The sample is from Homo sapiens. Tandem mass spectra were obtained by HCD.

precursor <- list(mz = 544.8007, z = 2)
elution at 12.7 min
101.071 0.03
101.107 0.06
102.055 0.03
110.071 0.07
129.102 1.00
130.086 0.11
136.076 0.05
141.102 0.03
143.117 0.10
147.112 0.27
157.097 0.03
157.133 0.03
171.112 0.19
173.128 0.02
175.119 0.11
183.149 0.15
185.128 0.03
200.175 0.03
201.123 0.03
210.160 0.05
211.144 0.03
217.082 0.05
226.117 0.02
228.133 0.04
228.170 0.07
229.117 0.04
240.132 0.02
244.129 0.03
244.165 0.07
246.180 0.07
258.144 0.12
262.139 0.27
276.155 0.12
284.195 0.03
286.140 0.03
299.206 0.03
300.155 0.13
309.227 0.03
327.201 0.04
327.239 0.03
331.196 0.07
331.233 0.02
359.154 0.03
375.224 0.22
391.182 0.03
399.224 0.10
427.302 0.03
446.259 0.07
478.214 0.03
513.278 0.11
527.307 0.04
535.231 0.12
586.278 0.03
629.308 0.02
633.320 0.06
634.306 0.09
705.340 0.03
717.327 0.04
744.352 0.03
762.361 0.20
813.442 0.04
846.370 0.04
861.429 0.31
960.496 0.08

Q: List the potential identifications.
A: KVVGAVGSDEK
Reliability: 99%

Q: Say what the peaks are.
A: 129.10 y1-H2O, 861.43 y9, 147.11 y1, 762.36 y8, 258.14 y2-H2O, 276.16 y2, 535.23 y5, 130.09 y1-NH3, 634.31 y6, 960.50 y10, 228.17 b2, 101.11 a1, 210.16 b2-H2O, 228.13 internal VGA, 813.44 b9, 327.20 internal VVGA, 200.18 a2, 244.13 internal VGS, 327.24 b3, 391.18 y3, 211.14 b2-NH3, 705.34 y7, 744.35 y8-H2O, 102.06 imm E, 478.21 y4, 309.23 b3-H2O, 359.15 internal VGSD, 226.12 internal VGS-H2O